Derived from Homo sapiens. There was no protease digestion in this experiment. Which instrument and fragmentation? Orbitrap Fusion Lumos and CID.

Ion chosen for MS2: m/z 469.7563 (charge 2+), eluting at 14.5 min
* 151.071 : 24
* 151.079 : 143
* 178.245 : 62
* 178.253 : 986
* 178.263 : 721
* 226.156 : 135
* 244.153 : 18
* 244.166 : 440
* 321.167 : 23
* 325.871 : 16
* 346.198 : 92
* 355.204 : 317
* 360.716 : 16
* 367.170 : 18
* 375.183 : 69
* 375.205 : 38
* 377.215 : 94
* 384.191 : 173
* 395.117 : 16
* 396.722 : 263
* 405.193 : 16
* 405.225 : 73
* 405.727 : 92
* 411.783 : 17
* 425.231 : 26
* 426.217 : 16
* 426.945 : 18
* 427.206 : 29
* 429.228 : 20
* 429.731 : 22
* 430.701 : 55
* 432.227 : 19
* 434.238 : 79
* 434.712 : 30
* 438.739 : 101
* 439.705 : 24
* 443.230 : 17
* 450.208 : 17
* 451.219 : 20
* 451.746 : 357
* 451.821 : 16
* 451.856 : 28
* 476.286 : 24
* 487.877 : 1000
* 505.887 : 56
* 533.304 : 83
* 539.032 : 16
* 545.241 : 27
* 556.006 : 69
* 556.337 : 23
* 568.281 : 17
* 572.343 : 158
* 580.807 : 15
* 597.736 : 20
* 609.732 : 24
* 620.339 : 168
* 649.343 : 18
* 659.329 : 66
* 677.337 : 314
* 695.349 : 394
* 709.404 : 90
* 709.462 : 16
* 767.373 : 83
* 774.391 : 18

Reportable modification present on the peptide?
No modifications to list.

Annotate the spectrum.
226.156,y2-18
244.166,y2
346.198,y6-18^2
355.204,y6^2
367.170,b4
396.722,y7-18^2
405.727,y7^2
425.231,y8-18^2
434.238,y8^2
450.208,b5-18
572.343,y5
677.337,b7-18
695.349,b7
709.404,y6
774.391,b8-18

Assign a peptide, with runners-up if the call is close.
AGTHTNIPK (confidence 99%)

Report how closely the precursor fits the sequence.
Calculated m/z: 469.7563; error: -0.1 ppm.

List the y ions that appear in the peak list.
y2, y5, y6, y7 and y8.

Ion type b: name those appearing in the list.
b4 and b7.